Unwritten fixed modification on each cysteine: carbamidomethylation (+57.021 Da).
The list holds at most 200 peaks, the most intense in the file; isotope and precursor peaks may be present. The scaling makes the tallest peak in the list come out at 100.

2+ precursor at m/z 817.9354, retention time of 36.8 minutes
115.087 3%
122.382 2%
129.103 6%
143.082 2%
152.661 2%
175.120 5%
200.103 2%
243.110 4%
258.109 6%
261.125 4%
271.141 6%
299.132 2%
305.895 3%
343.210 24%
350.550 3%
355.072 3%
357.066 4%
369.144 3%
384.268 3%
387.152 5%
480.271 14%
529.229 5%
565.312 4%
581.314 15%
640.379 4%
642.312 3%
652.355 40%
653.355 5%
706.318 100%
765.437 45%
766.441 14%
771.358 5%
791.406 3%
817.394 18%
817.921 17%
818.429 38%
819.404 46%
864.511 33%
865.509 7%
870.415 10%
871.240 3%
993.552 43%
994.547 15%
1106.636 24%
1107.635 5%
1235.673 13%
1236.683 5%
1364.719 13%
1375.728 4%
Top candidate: AAQEELEVIATHPAR, near certain, 99%
Mods: none
Calculated monoisotopic mass: 1633.8424 Da
Bond coverage: 12 of 14
Source protein: Vitrin (VIT, Q6UXI7)
Precursor neutral mass: 1633.856 Da
Residues the ladder does not order: P13-A14
Peak labels: 115.087 (a2); 143.082 (b2); 175.120 (y1); 200.103 (AQ internal); 258.109 (QE internal); 271.141 (b3); 343.210 (y3); 369.144 (QEE-H2O internal); 387.152 (QEE internal); 480.271 (y4); 529.229 (b5); 581.314 (y5); 642.312 (b6); 652.355 (y6); 653.355 (y6 isotope); 765.437 (y7); 766.441 (y7 isotope); 771.358 (b7); 864.511 (y8); 865.509 (y8 isotope); 870.415 (b8); 993.552 (y9); 994.547 (y9 isotope); 1106.636 (y10); 1107.635 (y10 isotope); 1235.673 (y11); 1236.683 (y11 isotope); 1364.719 (y12)

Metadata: Organism: Homo sapiens. How were the ions fragmented? By HCD.